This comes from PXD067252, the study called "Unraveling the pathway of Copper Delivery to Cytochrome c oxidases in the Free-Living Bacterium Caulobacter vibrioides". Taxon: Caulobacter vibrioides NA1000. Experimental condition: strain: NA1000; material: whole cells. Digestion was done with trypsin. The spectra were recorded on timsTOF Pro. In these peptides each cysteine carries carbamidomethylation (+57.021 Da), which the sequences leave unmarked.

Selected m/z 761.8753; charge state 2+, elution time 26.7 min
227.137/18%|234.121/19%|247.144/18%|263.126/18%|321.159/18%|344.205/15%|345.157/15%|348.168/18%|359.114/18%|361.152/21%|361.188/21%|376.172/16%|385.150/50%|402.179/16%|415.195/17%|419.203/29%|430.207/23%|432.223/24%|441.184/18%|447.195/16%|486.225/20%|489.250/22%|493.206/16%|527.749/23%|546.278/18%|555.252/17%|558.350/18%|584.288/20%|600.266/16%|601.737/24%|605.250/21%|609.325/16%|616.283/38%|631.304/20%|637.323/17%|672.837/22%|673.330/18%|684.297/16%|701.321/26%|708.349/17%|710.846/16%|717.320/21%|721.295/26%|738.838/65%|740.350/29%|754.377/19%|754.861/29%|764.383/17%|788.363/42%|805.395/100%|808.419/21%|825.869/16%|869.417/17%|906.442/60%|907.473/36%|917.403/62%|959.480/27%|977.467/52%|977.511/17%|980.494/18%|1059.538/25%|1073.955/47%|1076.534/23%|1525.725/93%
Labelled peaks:
- y7, 708.35
- y8, 805.40
- y9, 906.44
- y10, 977.47
- y10^2+, 489.25
- y11, 1076.53
- b4, 447.20
- b5, 546.28
- y2-NH3, 321.16
- y8-NH3, 788.36
- y10-H2O, 959.48
- y11-NH3, 1059.54
- b6-NH3, 600.27
- b7-NH3, 701.32
- b9-NH3, 869.42
- a4, 419.20
- internal NFV, 361.19
- internal NFVA, 432.22
Best match: ANNFVATPAGNGAYR
Confidence: highly likely
Modified residues: none | Molecular formula: C66H99N21O21 | Monoisotopic mass: 1521.7324 Da | Share of listed intensity explained: 33% | Cleavages seen: 5 of 14 | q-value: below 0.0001